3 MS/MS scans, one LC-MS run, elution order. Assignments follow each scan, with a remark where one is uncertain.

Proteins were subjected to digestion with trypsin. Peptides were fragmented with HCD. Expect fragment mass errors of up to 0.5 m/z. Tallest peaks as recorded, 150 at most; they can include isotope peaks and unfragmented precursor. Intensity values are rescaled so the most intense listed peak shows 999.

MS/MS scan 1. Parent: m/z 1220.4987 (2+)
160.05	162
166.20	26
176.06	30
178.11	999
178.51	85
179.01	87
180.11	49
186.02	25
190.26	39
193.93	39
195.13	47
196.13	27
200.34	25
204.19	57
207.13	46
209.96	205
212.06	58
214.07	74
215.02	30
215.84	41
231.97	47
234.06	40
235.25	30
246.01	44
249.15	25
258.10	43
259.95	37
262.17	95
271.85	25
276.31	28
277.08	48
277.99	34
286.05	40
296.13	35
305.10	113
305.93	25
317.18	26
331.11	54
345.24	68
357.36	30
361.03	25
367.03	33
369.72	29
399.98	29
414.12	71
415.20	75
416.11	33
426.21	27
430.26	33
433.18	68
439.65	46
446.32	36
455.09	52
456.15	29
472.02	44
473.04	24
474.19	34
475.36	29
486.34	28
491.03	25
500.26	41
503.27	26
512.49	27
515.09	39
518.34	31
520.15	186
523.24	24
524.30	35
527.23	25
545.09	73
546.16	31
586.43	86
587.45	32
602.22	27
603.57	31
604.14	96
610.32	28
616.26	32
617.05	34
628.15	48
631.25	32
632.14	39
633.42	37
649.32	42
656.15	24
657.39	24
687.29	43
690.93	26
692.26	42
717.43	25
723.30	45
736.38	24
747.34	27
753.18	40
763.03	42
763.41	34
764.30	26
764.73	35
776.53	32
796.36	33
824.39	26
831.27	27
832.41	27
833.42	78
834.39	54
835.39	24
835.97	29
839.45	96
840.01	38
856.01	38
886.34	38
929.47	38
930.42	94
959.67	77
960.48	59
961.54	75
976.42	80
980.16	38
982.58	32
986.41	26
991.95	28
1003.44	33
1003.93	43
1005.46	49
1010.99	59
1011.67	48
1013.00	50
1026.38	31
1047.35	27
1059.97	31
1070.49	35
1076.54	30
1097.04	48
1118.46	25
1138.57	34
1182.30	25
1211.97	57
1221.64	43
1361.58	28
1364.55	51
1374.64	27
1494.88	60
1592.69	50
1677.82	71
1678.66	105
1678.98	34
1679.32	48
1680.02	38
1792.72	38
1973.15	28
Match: [+57.0215]-C[+57.0215]SQSENPSEC[+57.0215]QDKGEEELEK, probability 75% / other, probability 25%
Peak assignments:
276.31: y2
518.34: y4
776.53: y6
833.42: y7
961.54: y8
1076.54: y9
1677.82: y14
839.45: y14^2+
305.10: b2
433.18: b3
520.15: b4
649.32: b5
763.41: b6
500.26: y4-H2O
415.20: b3-H2O
503.27: b4-NH3
631.25: b5-H2O
632.14: b5-NH3
930.42: b8-NH3
277.08: a2
834.39: y7 iso1

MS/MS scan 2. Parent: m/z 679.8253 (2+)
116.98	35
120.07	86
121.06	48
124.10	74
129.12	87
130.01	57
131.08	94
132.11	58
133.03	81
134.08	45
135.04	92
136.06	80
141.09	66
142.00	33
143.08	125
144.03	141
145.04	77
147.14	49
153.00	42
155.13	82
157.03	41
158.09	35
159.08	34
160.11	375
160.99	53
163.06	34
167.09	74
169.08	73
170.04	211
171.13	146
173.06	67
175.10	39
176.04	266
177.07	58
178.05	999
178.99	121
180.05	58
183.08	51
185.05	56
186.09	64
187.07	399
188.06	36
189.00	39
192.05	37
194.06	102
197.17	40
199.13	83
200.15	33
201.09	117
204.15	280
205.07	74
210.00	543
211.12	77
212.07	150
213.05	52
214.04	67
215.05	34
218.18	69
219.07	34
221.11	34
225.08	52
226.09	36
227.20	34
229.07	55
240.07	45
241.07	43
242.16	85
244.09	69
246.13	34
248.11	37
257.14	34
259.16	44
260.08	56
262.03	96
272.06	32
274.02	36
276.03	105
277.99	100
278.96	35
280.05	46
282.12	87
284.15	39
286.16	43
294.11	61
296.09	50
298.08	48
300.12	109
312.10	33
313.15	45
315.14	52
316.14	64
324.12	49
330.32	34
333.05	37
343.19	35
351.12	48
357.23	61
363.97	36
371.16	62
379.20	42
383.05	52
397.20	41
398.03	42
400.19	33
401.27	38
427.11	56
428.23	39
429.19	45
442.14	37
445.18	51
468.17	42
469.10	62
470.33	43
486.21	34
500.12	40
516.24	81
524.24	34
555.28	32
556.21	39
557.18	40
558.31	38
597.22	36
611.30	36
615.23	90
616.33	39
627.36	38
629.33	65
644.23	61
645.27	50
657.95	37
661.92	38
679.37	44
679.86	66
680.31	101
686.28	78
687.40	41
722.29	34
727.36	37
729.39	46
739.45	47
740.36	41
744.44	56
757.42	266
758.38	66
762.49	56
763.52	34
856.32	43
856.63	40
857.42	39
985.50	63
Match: LQDAEEAVEAVNA, probability 90%
Peak assignments:
204.15: y2
242.16: b2
557.18: b5
686.28: b6
757.42: b7
856.32: b8
187.07: y2-NH3
225.08: b2-NH3
687.40: b6 iso1
758.38: b7 iso1

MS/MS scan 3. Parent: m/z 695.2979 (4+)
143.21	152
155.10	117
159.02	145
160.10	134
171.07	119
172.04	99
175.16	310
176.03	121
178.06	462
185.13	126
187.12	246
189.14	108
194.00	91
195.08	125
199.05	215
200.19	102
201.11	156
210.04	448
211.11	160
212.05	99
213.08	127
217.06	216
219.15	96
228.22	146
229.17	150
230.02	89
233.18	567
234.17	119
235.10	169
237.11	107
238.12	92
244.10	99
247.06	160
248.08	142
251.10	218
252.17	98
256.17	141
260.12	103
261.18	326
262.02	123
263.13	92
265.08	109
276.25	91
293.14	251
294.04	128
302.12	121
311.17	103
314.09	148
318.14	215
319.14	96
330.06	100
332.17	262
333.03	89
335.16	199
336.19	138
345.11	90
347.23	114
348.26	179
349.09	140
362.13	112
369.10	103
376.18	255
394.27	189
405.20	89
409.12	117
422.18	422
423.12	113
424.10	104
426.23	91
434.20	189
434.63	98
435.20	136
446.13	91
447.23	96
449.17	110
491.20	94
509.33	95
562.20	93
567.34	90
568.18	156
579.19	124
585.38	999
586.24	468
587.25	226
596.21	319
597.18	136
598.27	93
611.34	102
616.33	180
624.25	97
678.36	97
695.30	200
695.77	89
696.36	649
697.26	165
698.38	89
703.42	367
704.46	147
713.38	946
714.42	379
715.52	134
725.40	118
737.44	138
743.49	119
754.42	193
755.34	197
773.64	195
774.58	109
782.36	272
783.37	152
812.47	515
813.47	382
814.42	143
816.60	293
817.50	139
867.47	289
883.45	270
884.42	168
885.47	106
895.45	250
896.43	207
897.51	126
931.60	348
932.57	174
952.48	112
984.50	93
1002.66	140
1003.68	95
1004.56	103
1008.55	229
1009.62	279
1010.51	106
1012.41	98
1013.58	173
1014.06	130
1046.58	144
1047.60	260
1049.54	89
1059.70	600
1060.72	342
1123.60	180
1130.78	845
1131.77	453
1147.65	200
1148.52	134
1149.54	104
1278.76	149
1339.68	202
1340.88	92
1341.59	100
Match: no peptide assigned